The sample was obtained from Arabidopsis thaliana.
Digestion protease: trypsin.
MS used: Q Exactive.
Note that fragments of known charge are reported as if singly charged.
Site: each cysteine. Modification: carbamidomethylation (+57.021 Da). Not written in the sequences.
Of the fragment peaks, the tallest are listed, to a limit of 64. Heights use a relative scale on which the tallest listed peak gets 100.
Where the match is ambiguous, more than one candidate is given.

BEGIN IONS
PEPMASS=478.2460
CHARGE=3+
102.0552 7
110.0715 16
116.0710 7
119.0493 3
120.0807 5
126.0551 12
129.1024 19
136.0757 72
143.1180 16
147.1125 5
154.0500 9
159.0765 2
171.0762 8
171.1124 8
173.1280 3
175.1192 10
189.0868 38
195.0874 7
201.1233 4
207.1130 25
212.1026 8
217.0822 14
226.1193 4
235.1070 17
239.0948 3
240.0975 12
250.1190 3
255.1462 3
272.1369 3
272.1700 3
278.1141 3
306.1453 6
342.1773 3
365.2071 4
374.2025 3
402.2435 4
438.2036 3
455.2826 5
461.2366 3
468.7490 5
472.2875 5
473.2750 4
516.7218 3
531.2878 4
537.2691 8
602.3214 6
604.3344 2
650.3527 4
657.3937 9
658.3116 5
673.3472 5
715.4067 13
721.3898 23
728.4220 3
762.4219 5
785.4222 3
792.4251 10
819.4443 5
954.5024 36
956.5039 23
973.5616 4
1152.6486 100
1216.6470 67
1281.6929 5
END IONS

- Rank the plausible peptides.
    SEGGEM[Oxidation]RVVLSPR, very strong, 99%

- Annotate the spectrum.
  m/z 175.1192: y1
m/z 272.1700: y2
m/z 472.2875: y4
m/z 973.5616: y8
m/z 1216.6470: y11
m/z 673.3472: y12++
m/z 217.0822: b2
m/z 255.1462: y2-NH3
m/z 342.1773: y3-NH3
m/z 1152.6486: y11-CH4SO
m/z 1281.6929: y12-CH4SO
m/z 189.0868: a2
m/z 102.0552: Imm-E

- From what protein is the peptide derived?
  Vicilin-like seed storage protein At2g28490 (At2g28490, Q9SK09), residues 97 to 109; it is shared, with other genes numbering 4.

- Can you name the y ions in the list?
  y1, y2, y4, y8, y11 and y12.

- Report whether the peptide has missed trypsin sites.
  The chain stayed uncut after R7, which makes 1.